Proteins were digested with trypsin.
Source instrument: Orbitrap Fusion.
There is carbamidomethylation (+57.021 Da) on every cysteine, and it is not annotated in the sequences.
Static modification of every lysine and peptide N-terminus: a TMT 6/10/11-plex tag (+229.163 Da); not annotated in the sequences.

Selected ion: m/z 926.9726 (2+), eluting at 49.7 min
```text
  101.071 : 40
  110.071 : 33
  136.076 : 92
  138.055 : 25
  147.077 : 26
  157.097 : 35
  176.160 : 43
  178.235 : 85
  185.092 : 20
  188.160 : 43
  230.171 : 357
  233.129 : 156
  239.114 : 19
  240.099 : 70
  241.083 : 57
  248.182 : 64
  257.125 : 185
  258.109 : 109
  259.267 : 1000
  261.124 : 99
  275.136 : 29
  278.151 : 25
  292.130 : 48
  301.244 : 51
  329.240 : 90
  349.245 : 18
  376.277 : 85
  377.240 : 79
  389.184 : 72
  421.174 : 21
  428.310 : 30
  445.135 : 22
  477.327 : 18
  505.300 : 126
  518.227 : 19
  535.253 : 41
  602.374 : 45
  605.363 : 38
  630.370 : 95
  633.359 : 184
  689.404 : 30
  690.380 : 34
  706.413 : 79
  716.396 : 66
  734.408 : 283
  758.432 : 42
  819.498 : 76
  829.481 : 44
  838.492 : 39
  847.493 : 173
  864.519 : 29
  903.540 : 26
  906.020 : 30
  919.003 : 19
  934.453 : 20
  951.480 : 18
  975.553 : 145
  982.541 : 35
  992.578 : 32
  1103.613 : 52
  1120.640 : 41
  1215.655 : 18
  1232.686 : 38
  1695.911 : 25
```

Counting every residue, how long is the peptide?
Its length is 13 residues.

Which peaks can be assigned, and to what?
101.07 imm(Q)
136.08 imm(Y)
147.08 y1
230.17 cleaved tag
257.13 y2-H2O
258.11 y2-NH3
275.14 y2
349.25 a1
377.24 b1
389.18 internal PYQ
421.17 y3-NH3
505.30 b2
518.23 y4-NH3
535.25 y4
605.36 a3
633.36 b3
706.41 a4
716.40 b4-H2O
734.41 b4
819.50 a5
829.48 b5-H2O
847.49 b5
975.55 b6
1103.61 b7

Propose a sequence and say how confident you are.
FQQTIQQQSPYQQ, 0.99

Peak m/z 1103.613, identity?
Ion: b7. m/z: 1103.613. Corresponds to the first 7 residues (FQQTIQQ), charge 1+.

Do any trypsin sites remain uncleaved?
Zero missed sites.

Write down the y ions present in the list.
y1, y2 and y4.